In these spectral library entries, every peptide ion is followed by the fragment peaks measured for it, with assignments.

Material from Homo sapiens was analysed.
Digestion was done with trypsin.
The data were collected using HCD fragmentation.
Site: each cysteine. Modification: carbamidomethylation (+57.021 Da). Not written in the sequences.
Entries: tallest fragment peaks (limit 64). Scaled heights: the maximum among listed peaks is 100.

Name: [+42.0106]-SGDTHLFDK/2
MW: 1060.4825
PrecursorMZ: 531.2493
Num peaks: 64
110.072 50 Imm-H
112.040 19
120.081 48 Imm-F
129.103 48 y1-H2O
130.050 36 b1
130.087 52 y1-NH3
136.077 5
147.113 68 y1
169.061 26 b2-H2O
173.056 6 internal GD
187.072 8 b2
223.157 9 internal HL-CO
226.119 17
239.113 24 internal TH
244.130 7 y2-H2O
245.113 7 y2-NH3
251.151 9 internal HL
256.092 6
262.141 53 y2
263.102 7 internal FD
274.103 7 a3
302.098 9 b3
330.181 10 y5²⁺
352.199 16 internal THL
354.139 5 internal DTH
380.703 43 y6²⁺
383.170 5
386.215 22
403.147 8 b4
409.211 61 y3
411.161 9 internal GDTH
438.219 9 y7²⁺
457.722 10 y8-H2O²⁺
466.727 57 y8²⁺
494.201 6
496.249 7
497.321 22
510.245 9
510.742 9
512.212 10 a5
513.244 30 internal HLFD
513.737 7
517.262 7
522.302 47 y4
522.743 19 prec-NH3²⁺
523.297 17
524.244 18
540.204 66 b5
563.013 5
614.308 100
653.293 47 b6
659.350 41 y5
671.312 8
728.353 10
760.402 22 y6
760.653 6
786.341 22
787.331 5
800.357 20 b7
875.425 24 y7
897.406 6
915.384 35 b8
932.445 44 y8
1096.985 6
Reliability: high, 99%

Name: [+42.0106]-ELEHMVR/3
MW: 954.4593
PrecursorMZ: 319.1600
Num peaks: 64
110.072 44 Imm-H
112.088 3 Imm-R-NH3
116.071 4
129.103 16
130.050 3
131.034 8
142.098 4
144.066 16 a1
148.061 18
155.118 3
158.092 4 y1-NH3
159.113 7
166.965 13
175.105 3
175.120 59 y1
179.116 4
201.124 3
203.120 11 y3²⁺
215.139 14
221.103 16
231.117 4 internal MV
239.115 4 internal EH-CO
240.136 3
247.050 3
249.100 29 internal EH-H2O
253.123 4
256.802 4
257.160 9 y2-NH3
262.130 81
267.107 6 internal EH
267.134 8 b2-H2O
269.106 3 internal HM
271.620 3
271.648 67 y4²⁺
272.173 11
274.188 79 y2
276.127 15 b4²⁺
284.172 3
285.145 45 b2
301.061 8
301.139 3
302.086 3
314.160 8
327.164 59 y5-H2O²⁺
329.194 16
336.170 22 y5²⁺
341.692 3
352.198 3
362.181 3 internal LEH-H2O
363.175 10
380.192 7 internal LEH
388.204 3 y3-NH3
392.711 18 y6²⁺
405.229 100 y3
414.186 10 b3
440.226 5
448.228 3
525.252 3
533.239 4 b4-H2O
542.288 33 y4
551.249 12 b4
653.316 3 y5-H2O
671.329 17 y5
699.409 3
Reliability: high, 99%

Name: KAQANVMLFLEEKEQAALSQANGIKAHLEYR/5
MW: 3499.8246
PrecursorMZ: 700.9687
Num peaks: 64
120.081 44 Imm-F
129.102 21
136.075 6 Imm-Y
175.118 7 y1
216.097 9 internal SQ
233.165 17 internal LF-CO
240.133 7
261.159 12 internal LF
338.181 35 y2
372.192 7 b7²⁺
428.739 7 b8²⁺
458.753 11 y7²⁺
461.578 7
467.221 11 y3
496.257 17 y13³⁺
496.599 9
513.276 11 b5
533.957 8 y14³⁺
543.807 11 y9²⁺
580.310 12 y4
592.315 9 y10-NH3²⁺
595.317 11 b6-NH3
600.827 28 y10²⁺
612.346 78 b6
636.345 47 y11²⁺
691.369 8 y12-H2O²⁺
691.863 20 y12-NH3²⁺
709.719 10 y19³⁺
717.365 24 y5
726.365 13 b7-NH3
735.375 12 y13-NH3²⁺
743.385 66 b7
743.889 100 y13²⁺
752.730 14 y20³⁺
788.405 28 y6
790.072 29
795.740 22 y21³⁺
800.433 42 y14²⁺
816.425 8 b14²⁺
827.766 10
833.435 41 y22³⁺
835.952 20 y15²⁺
856.468 67 b8
871.467 19 y16²⁺
872.453 9
876.793 9
880.453 13 b15²⁺
882.459 46 y23³⁺
899.451 7
915.972 16 b16²⁺
916.491 44 y7
920.158 25 y24³⁺
926.984 8 y17-NH3²⁺
935.496 9 y17²⁺
951.495 20 b17²⁺
991.513 7 y18-NH3²⁺
1000.021 18 y18²⁺
1003.534 30 b9
1046.520 10
1064.073 9 y19²⁺
1086.605 11 y9
1116.609 10 b10
1128.597 6 y20²⁺
1200.638 9 y10
Reliability: high, 99%

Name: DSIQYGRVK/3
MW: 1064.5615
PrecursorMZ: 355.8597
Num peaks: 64
101.071 13 Imm-Q
102.055 2
115.051 13
115.087 3
120.081 13
129.102 34 y1-H2O
130.050 29
130.086 13 y1-NH3
131.118 14
136.076 32 Imm-Y
139.050 3
147.113 19 y1
155.118 3
156.077 13
157.061 9
157.097 2
159.113 5
173.114 2
173.128 33 internal SI-CO
175.071 52 a2
175.118 3
183.112 10 internal SI-H2O
184.072 7
185.056 3 b2-H2O
197.103 6
201.123 3 internal SI
203.067 12 b2
211.108 7
225.123 10
230.156 2 y4²⁺
242.150 12 internal IQ
246.124 3
246.181 5 y2
247.108 15
253.121 6
264.134 3
270.145 3
285.011 10
302.664 20
303.173 3 y5-NH3²⁺
311.687 21 y5²⁺
331.208 9
358.200 3
366.711 49
367.204 100 y6-NH3²⁺
375.718 11 y6²⁺
377.194 6 internal YGR
414.738 3
432.257 8 y7²⁺
441.294 2 y4-H2O
442.278 8 y4-NH3
459.304 43 y4
476.265 2 internal YGRV
488.223 13
494.271 8
553.260 6
559.296 9
587.293 8
604.326 3
605.329 8
622.367 64 y5
632.358 2
733.401 13 y6-NH3
750.424 27 y6
Reliability: high, 99%